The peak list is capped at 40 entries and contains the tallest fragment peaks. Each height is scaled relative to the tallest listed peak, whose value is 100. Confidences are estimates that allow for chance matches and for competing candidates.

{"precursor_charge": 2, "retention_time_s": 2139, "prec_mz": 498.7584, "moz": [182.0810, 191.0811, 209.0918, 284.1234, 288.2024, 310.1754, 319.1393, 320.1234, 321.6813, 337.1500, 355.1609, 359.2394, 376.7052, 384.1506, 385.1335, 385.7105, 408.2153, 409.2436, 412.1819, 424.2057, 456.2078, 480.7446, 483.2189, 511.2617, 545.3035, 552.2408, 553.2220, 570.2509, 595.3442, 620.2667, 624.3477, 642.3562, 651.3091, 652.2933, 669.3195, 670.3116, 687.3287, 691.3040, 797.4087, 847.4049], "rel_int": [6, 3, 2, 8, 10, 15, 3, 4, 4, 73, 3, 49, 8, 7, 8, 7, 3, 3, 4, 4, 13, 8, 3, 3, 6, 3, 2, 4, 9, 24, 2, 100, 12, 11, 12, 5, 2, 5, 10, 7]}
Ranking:
  EPQPGEARL	0.99
Chemical formula: C42H69N13O15
Intensity explained: 69%
Cleavages seen: 5 of 8
Species: Homo sapiens
Observed mass: 995.502 Da
Order not shown by the fragments: E1-P2, G5-E6, R8-L9
Ions assigned:
209.0918	b2-H2O
284.1234	internal PGE
288.2024	y2
321.6813	y6(2+)
337.1500	b3-H2O
355.1609	b3
359.2394	y3
376.7052	y7-H2O(2+)
385.7105	y7(2+)
412.1819	internal QPGE
424.2057	b8-H2O(2+)
511.2617	internal PGEAR
545.3035	y5
620.2667	b6-H2O
624.3477	y6-H2O
642.3562	y6
691.3040	b7-H2O
847.4049	b8-H2O

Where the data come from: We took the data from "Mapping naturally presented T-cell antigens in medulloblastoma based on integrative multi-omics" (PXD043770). Source species: Homo sapiens. The sample: material: brain tumor tissue; clinical group: medulloblastoma; extract: HLA class I immunoprecipitation (W6/32). These peptides were analyzed without prior protease digestion. Fragmentation: CID; instrument: Orbitrap Fusion Lumos.